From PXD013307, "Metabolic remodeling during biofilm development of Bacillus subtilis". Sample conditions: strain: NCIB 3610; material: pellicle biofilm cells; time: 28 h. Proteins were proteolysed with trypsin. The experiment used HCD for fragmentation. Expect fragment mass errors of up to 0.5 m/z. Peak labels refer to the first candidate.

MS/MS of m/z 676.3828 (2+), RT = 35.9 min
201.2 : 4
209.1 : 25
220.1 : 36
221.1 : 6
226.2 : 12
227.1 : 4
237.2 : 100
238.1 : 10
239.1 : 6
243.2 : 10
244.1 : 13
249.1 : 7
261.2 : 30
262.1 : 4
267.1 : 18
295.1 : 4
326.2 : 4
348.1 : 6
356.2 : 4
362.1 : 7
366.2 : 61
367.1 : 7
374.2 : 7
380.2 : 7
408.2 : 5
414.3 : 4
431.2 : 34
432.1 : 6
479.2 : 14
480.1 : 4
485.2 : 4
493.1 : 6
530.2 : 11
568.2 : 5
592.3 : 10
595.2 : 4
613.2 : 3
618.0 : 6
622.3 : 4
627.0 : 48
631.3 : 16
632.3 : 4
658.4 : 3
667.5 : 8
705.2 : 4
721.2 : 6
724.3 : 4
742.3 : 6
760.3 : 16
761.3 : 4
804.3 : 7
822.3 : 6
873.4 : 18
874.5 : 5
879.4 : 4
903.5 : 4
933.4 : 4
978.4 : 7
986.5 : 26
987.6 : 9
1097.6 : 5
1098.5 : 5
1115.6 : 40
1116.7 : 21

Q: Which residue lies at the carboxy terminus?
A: It is lysine (K).

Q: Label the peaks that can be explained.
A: y2 +NK = 261.2, y3 +L = 374.2, y4 +G = 431.2, y5 +V = 530.2, y6 +T = 631.3, y7 +E = 760.3, y8 +L = 873.4, y9 +L = 986.5, y10 +E = 1115.6, y11(2+) +H = 627.0, b2 +VH = 237.2, b3 +E = 366.2, b4 +L = 479.2, b5 +L = 592.3, b6 +E = 721.2, b7 +T = 822.3, b9 +VG = 978.4, y2-18 = 243.2, y2-17 = 244.1, y3-18 = 356.2, y7-18 = 742.3, y10-18 = 1097.6, b3-18 = 348.1, b8-18 = 903.5, a2 = 209.1, b3 isotope = 367.1, y4 isotope = 432.1, b4 isotope = 480.1, y6 isotope = 632.3, y7 isotope = 761.3, y8 isotope = 874.5, y9 isotope = 987.6, y10 isotope = 1116.7

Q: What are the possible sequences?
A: VHELLETVGLNK
Conf.: 0.99

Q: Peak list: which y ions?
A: y2, y3, y4, y5, y6, y7, y8, y9, y10 and y11.

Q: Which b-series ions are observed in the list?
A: b2, b3, b4, b5, b6, b7 and b9.